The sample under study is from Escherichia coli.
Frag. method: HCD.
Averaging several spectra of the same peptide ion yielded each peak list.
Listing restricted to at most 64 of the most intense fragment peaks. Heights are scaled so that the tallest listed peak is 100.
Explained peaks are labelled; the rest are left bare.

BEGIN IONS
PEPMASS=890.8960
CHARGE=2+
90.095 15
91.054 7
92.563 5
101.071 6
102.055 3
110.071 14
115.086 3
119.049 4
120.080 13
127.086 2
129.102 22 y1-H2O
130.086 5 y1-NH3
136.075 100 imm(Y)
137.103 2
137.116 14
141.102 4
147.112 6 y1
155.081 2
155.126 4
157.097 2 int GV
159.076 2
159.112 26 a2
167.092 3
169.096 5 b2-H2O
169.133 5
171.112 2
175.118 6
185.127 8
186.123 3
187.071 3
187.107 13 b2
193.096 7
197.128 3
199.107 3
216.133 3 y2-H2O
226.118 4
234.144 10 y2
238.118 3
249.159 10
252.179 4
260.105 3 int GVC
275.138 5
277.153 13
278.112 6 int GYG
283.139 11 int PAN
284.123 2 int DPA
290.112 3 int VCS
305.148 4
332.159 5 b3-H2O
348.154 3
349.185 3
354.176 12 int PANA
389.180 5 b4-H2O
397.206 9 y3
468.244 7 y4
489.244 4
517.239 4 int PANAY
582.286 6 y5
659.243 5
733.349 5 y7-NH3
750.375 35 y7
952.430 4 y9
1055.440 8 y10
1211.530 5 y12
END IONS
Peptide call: SVYGYGVCSDPANAYSK
Est. probability: 0.99
Formula: C78H113N19O27S
From protein: Ferrichrome outer membrane transporter/phage receptor (fhuA, P06971)